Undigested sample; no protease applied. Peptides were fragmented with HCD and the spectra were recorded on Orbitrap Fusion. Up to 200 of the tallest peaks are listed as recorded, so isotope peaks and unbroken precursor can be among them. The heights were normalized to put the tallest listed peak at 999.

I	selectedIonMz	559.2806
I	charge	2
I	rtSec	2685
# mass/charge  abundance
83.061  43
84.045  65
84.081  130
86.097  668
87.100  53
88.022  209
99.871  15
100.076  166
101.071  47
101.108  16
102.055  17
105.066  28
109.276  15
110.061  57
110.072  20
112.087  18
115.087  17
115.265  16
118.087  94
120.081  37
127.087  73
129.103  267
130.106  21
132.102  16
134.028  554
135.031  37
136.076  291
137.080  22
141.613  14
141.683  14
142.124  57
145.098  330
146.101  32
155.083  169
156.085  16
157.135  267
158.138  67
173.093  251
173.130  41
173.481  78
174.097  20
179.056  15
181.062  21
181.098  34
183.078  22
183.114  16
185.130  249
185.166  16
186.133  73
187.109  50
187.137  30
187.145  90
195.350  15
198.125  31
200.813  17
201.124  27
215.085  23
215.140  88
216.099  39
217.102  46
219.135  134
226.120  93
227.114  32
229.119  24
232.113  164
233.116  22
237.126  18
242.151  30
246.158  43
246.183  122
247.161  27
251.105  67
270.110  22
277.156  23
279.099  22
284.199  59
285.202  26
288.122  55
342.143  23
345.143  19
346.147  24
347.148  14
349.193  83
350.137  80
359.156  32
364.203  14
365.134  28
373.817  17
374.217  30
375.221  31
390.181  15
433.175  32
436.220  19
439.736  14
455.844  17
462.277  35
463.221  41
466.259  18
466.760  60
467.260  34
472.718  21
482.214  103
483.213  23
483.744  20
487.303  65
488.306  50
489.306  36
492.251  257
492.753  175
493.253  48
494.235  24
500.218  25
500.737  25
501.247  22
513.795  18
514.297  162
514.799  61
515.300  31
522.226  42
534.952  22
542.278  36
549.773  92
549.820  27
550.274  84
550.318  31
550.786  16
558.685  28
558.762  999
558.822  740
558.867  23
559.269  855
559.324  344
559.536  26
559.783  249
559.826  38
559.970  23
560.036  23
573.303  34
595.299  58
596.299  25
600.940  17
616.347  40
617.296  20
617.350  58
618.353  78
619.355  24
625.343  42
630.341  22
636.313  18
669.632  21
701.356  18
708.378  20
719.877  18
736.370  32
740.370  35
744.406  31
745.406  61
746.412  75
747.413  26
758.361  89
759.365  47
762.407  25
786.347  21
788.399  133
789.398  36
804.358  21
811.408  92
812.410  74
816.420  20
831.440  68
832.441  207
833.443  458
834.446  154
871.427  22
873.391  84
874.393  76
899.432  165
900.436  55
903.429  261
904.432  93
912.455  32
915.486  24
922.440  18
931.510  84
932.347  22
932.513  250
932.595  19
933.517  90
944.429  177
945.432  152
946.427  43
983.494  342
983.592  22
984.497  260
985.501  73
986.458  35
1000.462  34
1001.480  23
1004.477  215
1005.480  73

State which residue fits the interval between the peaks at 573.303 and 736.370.
The separation is 163.067, consistent with tyrosine (Y) at residue mass 163.063.

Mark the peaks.
y1 118.087
y2 219.135
y6 788.399
y7 903.429
y8 1004.477
b2 215.140
b5 573.303
b6 736.370
b7 899.432
y1-H2O 100.076
y2-H2O 201.124
y8-H2O 986.458
a2 187.145
a6 708.378
Imm-L/I 86.097
Imm-R-NH3 112.087
Imm-Y 136.076
Imm-L/I+i 87.100
Imm-Y+i 137.080
y6+i 789.398
b7+i 900.436
y7+i 904.432
y8+i 1005.480

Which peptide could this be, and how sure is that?
* ITDSRYYTV (secure)
Probably co-isolated: ALVSQELQRA, charge 2, m/z 557.82; its peaks: b2 185.130, y2 246.158, b3 284.199, y3 374.217, y4 487.303, y5 616.347, y6 744.406, y7 831.440